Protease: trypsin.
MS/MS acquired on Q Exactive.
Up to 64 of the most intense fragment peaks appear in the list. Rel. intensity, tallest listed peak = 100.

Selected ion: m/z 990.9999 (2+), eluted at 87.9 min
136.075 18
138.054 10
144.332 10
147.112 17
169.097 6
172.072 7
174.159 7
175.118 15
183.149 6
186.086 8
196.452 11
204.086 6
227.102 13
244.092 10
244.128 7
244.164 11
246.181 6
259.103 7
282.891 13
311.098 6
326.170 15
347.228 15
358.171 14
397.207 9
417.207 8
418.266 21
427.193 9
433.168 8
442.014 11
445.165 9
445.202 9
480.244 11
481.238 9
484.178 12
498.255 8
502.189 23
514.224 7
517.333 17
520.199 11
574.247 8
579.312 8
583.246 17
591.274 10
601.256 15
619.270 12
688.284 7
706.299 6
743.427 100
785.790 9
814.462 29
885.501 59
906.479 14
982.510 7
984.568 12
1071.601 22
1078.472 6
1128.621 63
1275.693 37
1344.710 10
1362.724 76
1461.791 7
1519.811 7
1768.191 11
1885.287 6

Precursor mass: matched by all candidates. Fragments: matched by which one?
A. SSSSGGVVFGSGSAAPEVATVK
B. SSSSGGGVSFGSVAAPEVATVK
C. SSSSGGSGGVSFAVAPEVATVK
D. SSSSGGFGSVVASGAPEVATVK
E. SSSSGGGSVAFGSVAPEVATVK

Result: B, SSSSGGGVSFGSVAAPEVATVK. b and y ions matched: 8 for A, 17 for B, 8 for C, 8 for D and 11 for E.

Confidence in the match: 99%
Peak annotations: 147.112 (y1), 169.097 (int(AP)), 172.072 (int(GGG)), 227.102 (int(PE)), 244.092 (b3-H2O), 244.128 (int(GVS)), 246.181 (y2), 259.103 (int(SGGG)), 326.170 (int(PEV)), 347.228 (y3), 397.207 (int(APEV)), 418.266 (y4), 445.165 (b6-H2O), 498.255 (int(PEVAT)), 502.189 (b7-H2O), 517.333 (y5), 520.199 (b7), 591.274 (a8), 601.256 (b8-H2O), 619.270 (b8), 688.284 (b9-H2O), 706.299 (b9), 743.427 (y7), 814.462 (y8), 885.501 (y9), 984.568 (y10), 1071.601 (y11), 1078.472 (b13-H2O), 1128.621 (y12), 1275.693 (y13), 1344.710 (y14-H2O), 1362.724 (y14), 1461.791 (y15)